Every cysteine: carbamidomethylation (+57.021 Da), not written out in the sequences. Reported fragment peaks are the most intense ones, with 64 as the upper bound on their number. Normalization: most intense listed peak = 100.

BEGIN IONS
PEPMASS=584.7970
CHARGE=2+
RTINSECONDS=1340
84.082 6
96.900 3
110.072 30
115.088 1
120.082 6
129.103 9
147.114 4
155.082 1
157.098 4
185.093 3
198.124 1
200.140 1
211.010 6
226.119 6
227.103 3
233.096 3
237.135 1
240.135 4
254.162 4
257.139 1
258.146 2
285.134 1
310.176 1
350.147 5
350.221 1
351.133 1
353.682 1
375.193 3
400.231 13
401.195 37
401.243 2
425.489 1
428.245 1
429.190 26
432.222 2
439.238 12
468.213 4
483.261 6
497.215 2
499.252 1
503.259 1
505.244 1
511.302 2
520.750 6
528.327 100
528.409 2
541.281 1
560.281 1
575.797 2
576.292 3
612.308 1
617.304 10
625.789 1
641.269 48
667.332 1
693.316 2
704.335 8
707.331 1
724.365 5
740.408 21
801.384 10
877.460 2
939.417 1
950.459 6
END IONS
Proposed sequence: SGFHPDPRQK
Confidence: confident
Modified residues: none | Elemental formula: C51H77N17O15 | Bond coverage: 5 of 9 | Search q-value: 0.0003 | Organism: Mus musculus | Measured neutral mass: 1167.579 Da
Explained peaks: y4 528.327; b6 641.269; a4 401.195; imm H 110.072; b4 429.190; y6 740.408; y7++ 439.238; y1-H2O 129.103; imm K-NH3 84.082; imm F 120.082; HPD internal 350.147; PR internal 254.162; y1 147.114; y4-NH3 511.302; y2-NH3 258.146; parent-H2O++ 575.797; y7 877.460; FHPD internal 497.215; y9++ 541.281; FH internal 285.134; FH-CO internal 257.139

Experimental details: The sample under study is from Mus musculus. Proteins extracted in 4% SDS, acetone precipitated, reduced/alkylated, LysC/trypsin digested, SDB-RPS StageTip desalted; Easy nLC 1000 with 50 cm C18 column, 240 min gradient, Q Exactive Plus DDA top10 HCD; MaxQuant LFQ. Sample details: material: primary hepatocytes; genotype: liver-specific Cluh knockout. Enzyme used for proteolysis: trypsin. How were the ions fragmented? By HCD.